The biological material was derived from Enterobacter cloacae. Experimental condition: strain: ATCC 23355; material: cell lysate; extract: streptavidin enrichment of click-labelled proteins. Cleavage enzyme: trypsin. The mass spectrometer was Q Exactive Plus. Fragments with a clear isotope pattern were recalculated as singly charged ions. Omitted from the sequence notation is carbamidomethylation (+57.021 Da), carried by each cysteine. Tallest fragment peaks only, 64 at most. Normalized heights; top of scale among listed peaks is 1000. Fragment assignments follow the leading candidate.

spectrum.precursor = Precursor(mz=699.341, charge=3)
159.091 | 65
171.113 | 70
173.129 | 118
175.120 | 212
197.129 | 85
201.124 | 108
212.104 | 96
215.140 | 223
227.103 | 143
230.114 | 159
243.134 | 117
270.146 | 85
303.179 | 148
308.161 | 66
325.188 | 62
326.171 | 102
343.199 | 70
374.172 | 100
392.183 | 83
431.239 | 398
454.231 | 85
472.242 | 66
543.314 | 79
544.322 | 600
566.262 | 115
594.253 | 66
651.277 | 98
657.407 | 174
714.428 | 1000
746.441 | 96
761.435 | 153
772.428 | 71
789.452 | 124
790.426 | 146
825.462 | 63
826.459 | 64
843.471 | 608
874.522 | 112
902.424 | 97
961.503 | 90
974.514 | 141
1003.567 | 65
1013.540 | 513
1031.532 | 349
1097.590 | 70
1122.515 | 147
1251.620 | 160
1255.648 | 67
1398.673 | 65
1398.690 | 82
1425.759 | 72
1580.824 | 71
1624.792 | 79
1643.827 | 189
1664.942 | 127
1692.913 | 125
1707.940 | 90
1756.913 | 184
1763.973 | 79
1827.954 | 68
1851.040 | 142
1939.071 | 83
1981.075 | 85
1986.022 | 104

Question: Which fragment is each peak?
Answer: 175.120 = y1, 303.179 = y2, 431.239 = y3, 544.322 = y4, 657.407 = y5, 714.428 = y6, 843.471 = y7, 974.514 = y8, 1031.532 = y9, 1251.620 = y11, 1398.690 = y12, 1624.792 = y14, 243.134 = b2, 472.242 = b4, 902.424 = b8, 1122.515 = b10, 825.462 = y7-18, 326.171 = b3-18, 454.231 = b4-18, 215.140 = a2, 171.113 = GL internal, 212.104 = TQ-18 internal, 227.103 = PE internal, 230.114 = TQ internal, 325.188 = ITQ-18 internal, 343.199 = ITQ internal, 374.172 = PEF internal, 651.277 = PEFGYG internal, 826.459 = y7-18 isotope

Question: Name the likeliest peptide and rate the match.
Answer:
- EITQPEFGYGMEGLLQQR (0.99)

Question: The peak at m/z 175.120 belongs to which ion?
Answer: For m/z 175.120, the assignment is y1: the last residue (R), charge 1+.